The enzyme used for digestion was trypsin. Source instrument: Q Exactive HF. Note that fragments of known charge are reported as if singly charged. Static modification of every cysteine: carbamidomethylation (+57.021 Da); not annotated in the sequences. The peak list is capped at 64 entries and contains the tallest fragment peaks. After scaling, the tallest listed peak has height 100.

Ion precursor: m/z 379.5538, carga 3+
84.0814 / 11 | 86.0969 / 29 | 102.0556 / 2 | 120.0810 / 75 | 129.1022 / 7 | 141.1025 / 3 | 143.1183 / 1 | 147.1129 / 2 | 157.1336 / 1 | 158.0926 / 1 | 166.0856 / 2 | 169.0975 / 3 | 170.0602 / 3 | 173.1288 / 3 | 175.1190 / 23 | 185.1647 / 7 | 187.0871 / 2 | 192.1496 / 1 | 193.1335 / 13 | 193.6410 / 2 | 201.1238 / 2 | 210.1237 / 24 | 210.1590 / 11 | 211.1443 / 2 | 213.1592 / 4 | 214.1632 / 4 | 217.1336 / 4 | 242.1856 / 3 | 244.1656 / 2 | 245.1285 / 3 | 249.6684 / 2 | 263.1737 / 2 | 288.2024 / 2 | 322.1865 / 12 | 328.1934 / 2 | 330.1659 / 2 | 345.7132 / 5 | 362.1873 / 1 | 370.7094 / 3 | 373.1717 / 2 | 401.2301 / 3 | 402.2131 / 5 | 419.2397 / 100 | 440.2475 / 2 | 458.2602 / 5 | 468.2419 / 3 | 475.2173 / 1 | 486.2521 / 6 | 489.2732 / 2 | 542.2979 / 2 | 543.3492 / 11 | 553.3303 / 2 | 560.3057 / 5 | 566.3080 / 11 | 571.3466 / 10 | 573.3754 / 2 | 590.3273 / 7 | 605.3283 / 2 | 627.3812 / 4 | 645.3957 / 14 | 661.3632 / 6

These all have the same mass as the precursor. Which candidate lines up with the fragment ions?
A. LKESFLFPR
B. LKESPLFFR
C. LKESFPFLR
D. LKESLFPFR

Candidate D.

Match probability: 99%
Assignments: 84.0814 Imm-K-NH3, 86.0969 Imm-L/I, 102.0556 Imm-E, 120.0810 Imm-F, 158.0926 y1-NH3, 173.1288 int(SL-CO), 175.1190 y1, 201.1238 int(SL), 210.1237 y3²⁺, 217.1336 int(FP-CO), 242.1856 b2, 245.1285 int(FP), 322.1865 y2, 330.1659 int(ESL), 401.2301 y3-H2O, 402.2131 y3-NH3, 419.2397 y3, 440.2475 b4-H2O, 458.2602 b4, 543.3492 a5, 553.3303 b5-H2O, 566.3080 y4, 571.3466 b5